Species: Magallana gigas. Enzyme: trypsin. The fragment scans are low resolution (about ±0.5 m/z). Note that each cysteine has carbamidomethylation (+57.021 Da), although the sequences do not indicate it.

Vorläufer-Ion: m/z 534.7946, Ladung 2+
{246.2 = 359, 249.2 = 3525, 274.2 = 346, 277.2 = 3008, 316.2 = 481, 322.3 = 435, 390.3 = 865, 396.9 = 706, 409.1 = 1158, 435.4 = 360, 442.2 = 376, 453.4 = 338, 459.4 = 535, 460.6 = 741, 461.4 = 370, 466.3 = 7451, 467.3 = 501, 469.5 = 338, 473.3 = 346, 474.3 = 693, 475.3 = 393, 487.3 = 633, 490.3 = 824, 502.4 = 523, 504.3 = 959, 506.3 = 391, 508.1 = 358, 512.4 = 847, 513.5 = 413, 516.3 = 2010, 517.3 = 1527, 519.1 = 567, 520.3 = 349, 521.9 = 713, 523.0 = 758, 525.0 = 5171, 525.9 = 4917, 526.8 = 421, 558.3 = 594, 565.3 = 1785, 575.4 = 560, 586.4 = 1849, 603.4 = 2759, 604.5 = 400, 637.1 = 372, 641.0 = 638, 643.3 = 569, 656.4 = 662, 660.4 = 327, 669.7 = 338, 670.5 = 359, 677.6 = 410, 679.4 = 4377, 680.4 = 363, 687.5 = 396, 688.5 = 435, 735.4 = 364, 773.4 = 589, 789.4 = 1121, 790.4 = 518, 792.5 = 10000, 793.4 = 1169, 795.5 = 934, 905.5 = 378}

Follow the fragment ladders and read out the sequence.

Precursor (2+) at m/z 534.7946: neutral mass 1067.575 Da.

In the y series, reading runs from the C-terminus and begins at water plus a proton (19.018):
y2 322.3: +303.3 = a gap (could be F + R, or M(+15.99) + R, in either order)
y3 409.1: +86.8 = S
y4 466.3: +57.2 = G
y5 565.3: +99.0 = V
y6 679.4: +114.1 = N
y7 792.5: +113.1 = L/I
y8 905.5: +113.0 = L/I
From the last y ion to the whole peptide (MH+): 163.1 = Y

b series from the N-terminal end, starting value H+ (1.007):
b2 277.2: +276.2 = a gap (could be E + F, or E + M(+15.99), or L/I + Y, in either order)
b3 390.3: +113.1 = L/I
b4 504.3: +114.0 = N
b5 603.4: +99.1 = V
b6 660.4: +57.0 = G
Last b ion to whole peptide (MH+, less water): 390.2 = unidentified residues

Combined: YLLNVGS[gap 303.3]. These steps give only the mass of each gap. Each L may be isoleucine.

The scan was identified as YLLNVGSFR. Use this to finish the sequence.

FR accounts for the 303.3 gap (calc. 303.170).
Peptide mass: 1067.576 Da (calculated).

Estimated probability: 0.99
Annotated peaks:
- 249.2: a2
- 277.2: b2
- 322.3: y2
- 390.3: b3
- 409.1: y3
- 466.3: y4
- 467.3: y4 isotope
- 487.3: b4-NH3
- 504.3: b4
- 565.3: y5
- 575.4: a5
- 586.4: b5-NH3
- 603.4: b5
- 604.5: b5 isotope
- 643.3: b6-NH3
- 660.4: b6
- 679.4: y6
- 680.4: y6 isotope
- 792.5: y7
- 793.4: y7 isotope
- 905.5: y8